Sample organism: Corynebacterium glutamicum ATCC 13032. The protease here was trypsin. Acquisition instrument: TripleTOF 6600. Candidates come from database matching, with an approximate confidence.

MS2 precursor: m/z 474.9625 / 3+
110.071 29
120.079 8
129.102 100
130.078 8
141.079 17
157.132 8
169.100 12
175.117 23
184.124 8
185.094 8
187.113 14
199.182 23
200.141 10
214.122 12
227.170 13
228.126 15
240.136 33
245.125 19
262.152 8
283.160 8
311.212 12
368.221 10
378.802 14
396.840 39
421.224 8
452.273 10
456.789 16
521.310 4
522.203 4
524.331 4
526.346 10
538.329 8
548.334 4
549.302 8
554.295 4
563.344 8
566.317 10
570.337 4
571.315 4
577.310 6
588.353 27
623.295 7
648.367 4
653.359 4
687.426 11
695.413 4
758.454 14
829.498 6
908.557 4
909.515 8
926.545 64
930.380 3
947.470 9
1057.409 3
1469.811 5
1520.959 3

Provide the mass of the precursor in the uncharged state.
Neutral mass: 1421.866 Da; formula: (m/z − 1.00728) × 3.

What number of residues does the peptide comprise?
Residue count: 14.

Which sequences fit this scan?
  LLAAKPAAVLNVSR	99%

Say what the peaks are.
175.117 [y1]; 199.182 [a2]; 240.136 [internal PAA]; 245.125 [y2-NH3]; 262.152 [y2]; 563.344 [y11²⁺]; 570.337 [y5-H2O]; 571.315 [y5-NH3]; 588.353 [y5]; 687.426 [y6]; 758.454 [y7]; 829.498 [y8]; 909.515 [y9-NH3]; 926.545 [y9]

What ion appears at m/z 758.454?
You are looking at y7 at m/z 758.454, which corresponds to the last 7 residues (AVLNVSR), charge 1+.

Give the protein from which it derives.
SteA-like C-terminal domain-containing protein (Cgl1415, Q8NQL9), residues 54 to 67.